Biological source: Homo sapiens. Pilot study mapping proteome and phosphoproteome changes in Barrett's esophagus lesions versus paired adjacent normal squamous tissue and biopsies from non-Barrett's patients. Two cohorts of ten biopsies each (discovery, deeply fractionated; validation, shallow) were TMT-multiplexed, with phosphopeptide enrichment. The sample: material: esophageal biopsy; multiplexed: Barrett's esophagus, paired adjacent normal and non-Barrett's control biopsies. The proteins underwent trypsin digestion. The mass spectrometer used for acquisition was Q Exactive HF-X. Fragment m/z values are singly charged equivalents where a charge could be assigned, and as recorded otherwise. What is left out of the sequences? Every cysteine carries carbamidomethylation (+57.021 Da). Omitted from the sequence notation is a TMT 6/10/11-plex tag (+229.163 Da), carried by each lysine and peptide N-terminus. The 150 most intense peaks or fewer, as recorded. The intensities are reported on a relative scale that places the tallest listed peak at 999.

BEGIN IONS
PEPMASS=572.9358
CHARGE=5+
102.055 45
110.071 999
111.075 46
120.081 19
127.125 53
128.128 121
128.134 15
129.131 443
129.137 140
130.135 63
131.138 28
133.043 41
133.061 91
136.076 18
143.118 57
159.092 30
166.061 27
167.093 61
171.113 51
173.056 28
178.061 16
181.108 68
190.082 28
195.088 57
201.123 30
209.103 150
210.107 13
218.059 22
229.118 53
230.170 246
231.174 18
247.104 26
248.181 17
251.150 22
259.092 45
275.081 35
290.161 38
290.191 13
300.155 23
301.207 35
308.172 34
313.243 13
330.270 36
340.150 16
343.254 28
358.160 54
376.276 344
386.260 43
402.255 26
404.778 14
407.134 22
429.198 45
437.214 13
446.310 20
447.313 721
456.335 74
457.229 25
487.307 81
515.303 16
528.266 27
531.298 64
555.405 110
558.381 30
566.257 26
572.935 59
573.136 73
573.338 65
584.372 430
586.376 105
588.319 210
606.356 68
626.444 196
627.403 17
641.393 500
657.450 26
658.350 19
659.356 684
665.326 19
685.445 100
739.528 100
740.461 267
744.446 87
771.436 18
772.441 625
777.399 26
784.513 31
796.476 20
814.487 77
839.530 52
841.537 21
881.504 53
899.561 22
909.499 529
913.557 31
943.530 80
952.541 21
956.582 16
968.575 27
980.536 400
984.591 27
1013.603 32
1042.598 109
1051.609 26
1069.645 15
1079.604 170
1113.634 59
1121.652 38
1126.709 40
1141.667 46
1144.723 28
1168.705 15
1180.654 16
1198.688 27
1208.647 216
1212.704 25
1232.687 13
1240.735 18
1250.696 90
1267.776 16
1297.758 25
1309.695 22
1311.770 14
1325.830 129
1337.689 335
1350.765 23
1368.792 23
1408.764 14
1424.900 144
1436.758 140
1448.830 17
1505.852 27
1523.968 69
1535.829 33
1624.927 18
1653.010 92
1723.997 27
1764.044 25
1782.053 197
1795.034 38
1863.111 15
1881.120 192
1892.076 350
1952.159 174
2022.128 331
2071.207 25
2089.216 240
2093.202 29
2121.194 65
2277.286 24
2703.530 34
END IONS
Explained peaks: 376.276 y(1)+ +K; 447.313 y(2)+ +A; 584.372 y(3)+ +H; 641.393 y(4)+ +G; 740.461 y(5)+ +V; 839.530 y(6)+ +V; 968.575 y(7)+ +E; 1325.830 y(8)+ +K; 1424.900 y(9)+ +V; 1523.968 y(10)+ +V; 1653.010 y(11)+ +E; 1782.053 y(12)+ +E; 1881.120 y(13)+ +V; 1952.159 y(14)+ +A; 2089.216 y(15)+ +H; 301.207 b(1)+ +A; 402.255 b(2)+ +T; 531.298 b(3)+ +E; 588.319 b(4)+ +G; 659.356 b(5)+ +A; 772.441 b(6)+ +I; 909.499 b(7)+ +H; 980.536 b(8)+ +A; 1079.604 b(9)+ +V; 1208.647 b(10)+ +E; 1337.689 b(11)+ +E; 1436.758 b(12)+ +V; 1535.829 b(13)+ +V; 2022.128 b(15)+ +KE; 2121.194 b(16)+ +V; 2277.286 b(18)+ +VG; 1764.044 y(12)-H2O+; 1863.111 y(13)-H2O+; 2071.207 y(15)-H2O+; 744.446 a(6)+; 881.504 a(7)+; 952.541 a(8)+; 1051.609 a(9)+; 1180.654 a(10)+; 1309.695 a(11)+; 1408.764 a(12)+; 2093.202 a(16)+; 572.935 precursor^5; 143.118 int. AV-CO; 167.093 int. GH-CO; 171.113 int. AV; 181.108 int. HA-CO; 195.088 int. GH; 201.123 int. VE-CO; 209.103 int. HA; 229.118 int. VE; 251.150 int. IH; 259.092 int. EE; 300.155 int. AVE; 308.172 int. HAV; 340.150 int. VEE-H2O; 358.160 int. VEE; 429.198 int. AVEE; 437.214 int. HAVE; 457.229 int. VEEV; 487.307 int. KE; 586.376 int. VKE; 685.445 int. EVVK; 102.055 Imm-E; 110.071 Imm-H; 230.170 cleaved tag; 127.125 reporter ion; 128.128 reporter ion; 128.134 reporter ion; 129.131 reporter ion; 129.137 reporter ion; 130.135 reporter ion; 131.138 reporter ion; 111.075 Imm-H isotope; 210.107 int. HA isotope; 231.174 cleaved tag isotope; 573.136 precursor^5 isotope; 573.338 precursor^5 2nd isotope
Peptide candidates:
  ATEGAIHAVEEVVKEVVGHAK | 99%
Modified residues: only the fixed ones | Elemental formula: C119[13C]12H217N30[15N]3O37 | Explained intensity: 80% | From protein: Protein FAM25A (FAM25A, B3EWG3) | Protein positions: 20-40 | Protein's organism: Homo sapiens | Observed mass: 2859.643 Da | Order not shown by the fragments: none